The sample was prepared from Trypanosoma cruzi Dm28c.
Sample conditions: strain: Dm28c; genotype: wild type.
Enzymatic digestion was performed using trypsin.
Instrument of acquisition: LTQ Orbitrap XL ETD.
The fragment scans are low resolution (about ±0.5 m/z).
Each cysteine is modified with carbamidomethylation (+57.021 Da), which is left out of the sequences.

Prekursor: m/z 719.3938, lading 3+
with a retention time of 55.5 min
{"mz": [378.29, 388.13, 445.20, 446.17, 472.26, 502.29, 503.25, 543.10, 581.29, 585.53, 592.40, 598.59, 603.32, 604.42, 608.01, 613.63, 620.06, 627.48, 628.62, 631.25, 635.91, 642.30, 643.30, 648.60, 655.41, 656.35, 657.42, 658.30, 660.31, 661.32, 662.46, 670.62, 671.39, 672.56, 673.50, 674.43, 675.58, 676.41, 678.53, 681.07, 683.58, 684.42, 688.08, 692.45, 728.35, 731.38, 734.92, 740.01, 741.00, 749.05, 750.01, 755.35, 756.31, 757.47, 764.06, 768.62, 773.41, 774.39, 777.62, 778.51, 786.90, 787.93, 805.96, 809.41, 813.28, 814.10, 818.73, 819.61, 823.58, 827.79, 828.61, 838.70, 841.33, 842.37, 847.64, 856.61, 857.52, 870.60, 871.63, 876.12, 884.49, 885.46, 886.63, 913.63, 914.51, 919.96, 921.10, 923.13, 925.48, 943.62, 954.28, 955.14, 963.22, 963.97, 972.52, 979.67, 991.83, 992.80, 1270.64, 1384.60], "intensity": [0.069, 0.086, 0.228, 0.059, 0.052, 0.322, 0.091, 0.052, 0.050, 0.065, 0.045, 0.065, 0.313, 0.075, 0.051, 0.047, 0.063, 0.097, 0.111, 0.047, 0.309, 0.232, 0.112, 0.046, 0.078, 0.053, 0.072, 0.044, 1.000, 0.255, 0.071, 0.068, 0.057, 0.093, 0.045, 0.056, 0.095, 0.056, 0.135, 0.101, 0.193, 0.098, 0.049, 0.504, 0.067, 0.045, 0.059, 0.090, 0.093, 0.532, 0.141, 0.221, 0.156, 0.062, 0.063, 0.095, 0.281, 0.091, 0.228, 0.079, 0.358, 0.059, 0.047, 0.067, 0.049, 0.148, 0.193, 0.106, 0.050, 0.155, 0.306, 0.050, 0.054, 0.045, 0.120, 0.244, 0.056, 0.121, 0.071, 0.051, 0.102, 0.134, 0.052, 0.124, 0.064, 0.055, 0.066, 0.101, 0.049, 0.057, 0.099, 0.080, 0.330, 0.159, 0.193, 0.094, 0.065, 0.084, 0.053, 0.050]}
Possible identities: {"KTAQELNVSLEGIIGTGGGVGR": "firm, 99%"}
Modified residues: none | Matched intensity: 53% | Cleavages seen: 12 of 21 | Taxon: Trypanosoma cruzi | Neutral mass: 2155.160 Da | Order taken from the database: K1-T2, A3-V8, S9-E11, G21-R22
Annotated peaks:
m/z 388.13: y_4
m/z 445.20: y_5 +G
m/z 502.29: y_6 +G
m/z 603.32: y_7 +T
m/z 660.31: y_8 +G
m/z 773.41: y_9 +I
m/z 472.26: y_11^2 +GI
m/z 963.97: y_20^2
m/z 884.49: b_8
m/z 1270.64: b_12
m/z 635.91: b_12^2
m/z 692.45: b_13^2 +I
m/z 749.05: b_14^2 +I
m/z 777.62: b_15^2 +G
m/z 856.61: b_17^2 +TG
m/z 885.46: b_18^2 +G
m/z 913.63: b_19^2 +G
m/z 963.22: b_20^2 +V
m/z 642.30: y_8-H2O
m/z 755.35: y_9-H2O
m/z 925.48: y_11-H2O
m/z 683.58: b_13-H2O^2
m/z 740.01: b_14-H2O^2
m/z 768.62: b_15-H2O^2
m/z 847.64: b_17-H2O^2
m/z 446.17: y_5+i
m/z 503.25: y_6+i
m/z 604.42: y_7+i
m/z 661.32: y_8+i
m/z 774.39: y_9+i